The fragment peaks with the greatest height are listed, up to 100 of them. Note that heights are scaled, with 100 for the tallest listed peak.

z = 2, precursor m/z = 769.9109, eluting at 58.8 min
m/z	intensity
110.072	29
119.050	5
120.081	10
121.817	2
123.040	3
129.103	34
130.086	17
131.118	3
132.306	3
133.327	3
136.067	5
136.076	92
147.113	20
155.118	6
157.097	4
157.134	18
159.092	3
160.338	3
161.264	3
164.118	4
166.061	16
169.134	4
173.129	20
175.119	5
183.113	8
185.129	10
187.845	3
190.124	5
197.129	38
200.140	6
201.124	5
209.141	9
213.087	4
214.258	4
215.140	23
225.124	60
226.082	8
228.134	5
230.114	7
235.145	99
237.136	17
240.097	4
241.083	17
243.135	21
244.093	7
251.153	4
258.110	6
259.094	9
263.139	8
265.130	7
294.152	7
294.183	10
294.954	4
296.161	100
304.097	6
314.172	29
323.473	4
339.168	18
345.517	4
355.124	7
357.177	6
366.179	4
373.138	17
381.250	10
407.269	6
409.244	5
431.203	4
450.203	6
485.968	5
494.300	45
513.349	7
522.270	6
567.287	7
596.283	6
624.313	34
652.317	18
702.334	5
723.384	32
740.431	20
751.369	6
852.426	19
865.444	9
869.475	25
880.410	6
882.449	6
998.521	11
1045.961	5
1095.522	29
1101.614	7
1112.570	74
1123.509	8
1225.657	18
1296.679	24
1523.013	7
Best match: (+42.01)-SLAINEEFVSIFK
Confidence in the match: 0.99
Other candidates: n/a
Mods: acetylation on the N-terminus
Formula: C72H111N15O22
Mass error: +2.9 ppm
Backbone bonds with an ion: 10 of 12
From protein: Conserved oligomeric Golgi complex subunit 6 (COG6, Q9Y2V7)
Species: Homo sapiens
Measured neutral mass: 1537.807 Da
Order not fixed by the main ion series: S1-L2, F8-V9
Fragment annotation: 120.081 = immonium F | 129.103 = y1-H2O | 130.086 = y1-NH3 | 147.113 = y1 | 215.140 = a2 | 225.124 = b2-H2O | 243.135 = b2 | 294.183 = y2 | 296.161 = b3-H2O | 314.172 = b3 | 339.168 = internal-INE-H2O | 355.124 = internal-NEE-H2O | 357.177 = internal-INE | 373.138 = internal-NEE | 407.269 = y3 | 409.244 = b4-H2O | 494.300 = y4 | 740.431 = y6 | 869.475 = y7 | 998.521 = y8 | 1095.522 = y9-NH3 | 1112.570 = y9 | 1225.657 = y10 | 1296.679 = y11

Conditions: Biological source: Homo sapiens. Proteins were subjected to digestion with trypsin. Ion dissociation was performed by HCD.